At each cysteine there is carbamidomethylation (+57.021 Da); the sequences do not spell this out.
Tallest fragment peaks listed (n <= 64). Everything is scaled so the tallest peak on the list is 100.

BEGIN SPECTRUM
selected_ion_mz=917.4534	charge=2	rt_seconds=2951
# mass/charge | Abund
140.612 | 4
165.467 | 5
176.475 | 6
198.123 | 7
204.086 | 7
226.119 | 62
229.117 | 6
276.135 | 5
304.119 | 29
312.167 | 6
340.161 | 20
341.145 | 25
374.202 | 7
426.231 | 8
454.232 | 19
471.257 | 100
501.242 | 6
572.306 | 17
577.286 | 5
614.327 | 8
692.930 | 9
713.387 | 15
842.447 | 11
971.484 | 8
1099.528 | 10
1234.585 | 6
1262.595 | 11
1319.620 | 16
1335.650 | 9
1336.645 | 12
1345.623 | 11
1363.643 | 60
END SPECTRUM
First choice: RTNEIVEEQYTPQNL 99%
PTMs: none
Calculated monoisotopic mass: 1832.8905 Da
Precursor error: +1.0 ppm
Intensity explained: 75%
Observed mass: 1832.892 Da
Peak labels: internal-PQ-CO (198.123) | internal-PQ (226.119) | y2-NH3 (229.117) | internal-PQN (340.161) | y3 (374.202) | y4-NH3 (454.232) | y4 (471.257) | b4 (501.242) | y5 (572.306) | b5 (614.327) | b6 (713.387) | b7 (842.447) | b8 (971.484) | b9 (1099.528) | b10 (1262.595) | a11 (1335.650) | a11 iso1 (1336.645) | b11-H2O (1345.623) | b11 (1363.643)

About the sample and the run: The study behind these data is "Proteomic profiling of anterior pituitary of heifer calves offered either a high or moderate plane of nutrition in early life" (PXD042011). Biological source: Bos taurus. Sample conditions: material: anterior pituitary; time: 21 weeks of age. For digestion, trypsin was used. Setup: Q Exactive HF, HCD.